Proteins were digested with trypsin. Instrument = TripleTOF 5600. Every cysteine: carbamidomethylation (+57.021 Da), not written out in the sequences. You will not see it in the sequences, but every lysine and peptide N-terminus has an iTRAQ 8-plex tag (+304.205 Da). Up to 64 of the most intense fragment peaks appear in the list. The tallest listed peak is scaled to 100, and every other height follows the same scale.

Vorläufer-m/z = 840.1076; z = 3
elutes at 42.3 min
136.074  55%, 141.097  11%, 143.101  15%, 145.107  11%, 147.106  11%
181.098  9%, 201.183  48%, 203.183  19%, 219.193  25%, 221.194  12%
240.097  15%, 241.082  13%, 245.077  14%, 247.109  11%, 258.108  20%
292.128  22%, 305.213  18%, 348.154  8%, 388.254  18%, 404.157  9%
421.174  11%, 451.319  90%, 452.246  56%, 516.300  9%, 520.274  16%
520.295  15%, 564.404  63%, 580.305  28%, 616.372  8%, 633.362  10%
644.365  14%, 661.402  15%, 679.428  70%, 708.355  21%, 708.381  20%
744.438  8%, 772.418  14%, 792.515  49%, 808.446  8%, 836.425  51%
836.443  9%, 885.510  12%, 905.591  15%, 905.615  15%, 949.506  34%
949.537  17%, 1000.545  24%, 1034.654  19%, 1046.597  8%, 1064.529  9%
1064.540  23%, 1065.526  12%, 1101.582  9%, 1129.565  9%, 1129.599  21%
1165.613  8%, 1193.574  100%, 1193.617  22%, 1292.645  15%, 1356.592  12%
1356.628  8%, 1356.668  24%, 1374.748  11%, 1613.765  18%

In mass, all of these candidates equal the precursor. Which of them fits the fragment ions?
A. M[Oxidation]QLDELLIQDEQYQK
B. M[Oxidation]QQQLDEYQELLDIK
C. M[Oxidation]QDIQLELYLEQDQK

B (M[Oxidation]QQQLDEYQELLDIK). Per candidate, the matched b and y ions number 3 for A, 15 for B and 3 for C.

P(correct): 0.99
Explained peaks: 451.32: y1; 564.40: y2; 679.43: y3; 792.52: y4; 905.59: y5; 1034.65: y6; 452.25: b1; 580.31: b2; 708.36: b3; 836.43: b4; 949.51: b5; 1064.54: b6; 1193.57: b7; 1356.63: b8; 1613.77: b10; 388.25: y4-NH3 2+; 644.37: b3-CH4SO; 885.51: b5-CH4SO; 1292.65: b8-CH4SO; 240.10: QE-H2O internal; 245.08: DE internal; 258.11: QE internal; 292.13: YQ internal; 421.17: EYQ internal; 136.07: Imm-Y; 305.21: intact tag